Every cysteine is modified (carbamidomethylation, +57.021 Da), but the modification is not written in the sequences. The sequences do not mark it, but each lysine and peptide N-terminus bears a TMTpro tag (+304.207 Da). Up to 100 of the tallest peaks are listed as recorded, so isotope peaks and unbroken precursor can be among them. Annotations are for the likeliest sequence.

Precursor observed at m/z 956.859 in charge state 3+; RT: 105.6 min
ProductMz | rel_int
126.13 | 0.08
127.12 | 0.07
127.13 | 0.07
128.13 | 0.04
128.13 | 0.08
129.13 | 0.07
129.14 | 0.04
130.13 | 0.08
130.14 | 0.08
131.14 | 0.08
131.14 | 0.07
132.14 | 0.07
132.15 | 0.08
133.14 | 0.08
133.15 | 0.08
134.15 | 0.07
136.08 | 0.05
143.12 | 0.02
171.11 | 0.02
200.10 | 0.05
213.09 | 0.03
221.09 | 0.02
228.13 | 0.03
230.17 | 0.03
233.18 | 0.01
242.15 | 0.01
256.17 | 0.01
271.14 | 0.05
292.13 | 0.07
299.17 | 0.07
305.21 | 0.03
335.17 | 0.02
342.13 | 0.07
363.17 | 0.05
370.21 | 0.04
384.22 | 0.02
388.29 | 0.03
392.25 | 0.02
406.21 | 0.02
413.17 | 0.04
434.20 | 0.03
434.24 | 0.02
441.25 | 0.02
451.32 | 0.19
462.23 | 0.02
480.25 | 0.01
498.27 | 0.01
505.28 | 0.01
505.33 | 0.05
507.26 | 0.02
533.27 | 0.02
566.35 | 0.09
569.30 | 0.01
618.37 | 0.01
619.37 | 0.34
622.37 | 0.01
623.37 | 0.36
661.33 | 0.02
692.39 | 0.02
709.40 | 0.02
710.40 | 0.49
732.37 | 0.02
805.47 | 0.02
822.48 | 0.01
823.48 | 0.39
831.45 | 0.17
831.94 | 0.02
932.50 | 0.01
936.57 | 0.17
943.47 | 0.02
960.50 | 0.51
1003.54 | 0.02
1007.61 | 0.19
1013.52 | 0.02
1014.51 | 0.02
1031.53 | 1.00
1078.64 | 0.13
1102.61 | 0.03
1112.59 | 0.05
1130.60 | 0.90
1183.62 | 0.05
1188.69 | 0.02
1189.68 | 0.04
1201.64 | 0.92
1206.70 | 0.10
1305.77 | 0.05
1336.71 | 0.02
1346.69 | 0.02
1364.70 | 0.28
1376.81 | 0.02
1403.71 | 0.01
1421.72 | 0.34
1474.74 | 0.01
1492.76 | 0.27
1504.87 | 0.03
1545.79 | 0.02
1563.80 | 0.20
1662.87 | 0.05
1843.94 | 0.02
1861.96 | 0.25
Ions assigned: reporter (126.13); reporter (127.12); reporter (127.13); reporter (128.13); reporter (128.13); reporter (129.13); reporter (129.14); reporter (130.13); reporter (130.14); reporter (131.14); reporter (131.14); reporter (132.14); reporter (132.15); reporter (133.14); reporter (133.15); reporter (134.15); immonium Y (136.08); int(AV-CO) (143.12); int(AV) (171.11); int(QA) (200.10); int(PD) (213.09); int(YG) (221.09); int(IN) (228.13); int(AVA) (242.15); int(AAI) (256.17); int(QAA) (271.14); int(AYG) (292.13); int(AVQ) (299.17); whole tag (305.21); int(PDE) (342.13); int(AYGA) (363.17); int(AAVQ) (370.21); int(QAAI) (384.22); b_1 (392.25); int(PDEA) (413.17); y_1 (451.32); b_2 (505.33); y_2 (566.35); b_3 (619.37); y_3 (623.37); y_4-H2O (692.39); y_4 (710.40); y_5-H2O (805.47); y_5 (823.48); b_5 (831.45); a_6 (932.50); y_6 (936.57); b_6-NH3 (943.47); b_6 (960.50); a_7 (1003.54); y_7 (1007.61); b_7-H2O (1013.52); b_7-NH3 (1014.51); b_7 (1031.53); y_8 (1078.64); a_8 (1102.61); b_8-H2O (1112.59); b_8 (1130.60); b_9-H2O (1183.62); y_9-H2O (1188.69); y_9-NH3 (1189.68); b_9 (1201.64); y_9 (1206.70); y_10 (1305.77); a_10 (1336.71); b_10-H2O (1346.69); b_10 (1364.70); y_11 (1376.81); b_11-H2O (1403.71); b_11 (1421.72); b_12-H2O (1474.74); b_12 (1492.76); y_13 (1504.87); b_13-H2O (1545.79); b_13 (1563.80); b_14 (1662.87); b_16-H2O (1843.94); b_16 (1861.96)
Shortlist:
* SINPDEAVAYGAAVQAAILSGDK 99%
Elemental formula: C114[13C]14H208N28[15N]4O41
Intensity explained: 96%
Bond coverage: 21 of 22
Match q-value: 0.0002
Neutral mass: 2867.555 Da
Order taken from the database: P4-D5

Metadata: The sample comes from Rattus norvegicus. Sample details: material: hippocampus; time: young adult (8 weeks old at start); tmt mix: ethanol gavage and water gavage rats; fraction: 7. Digest: trypsin. The mass spectrometer was Q Exactive HF.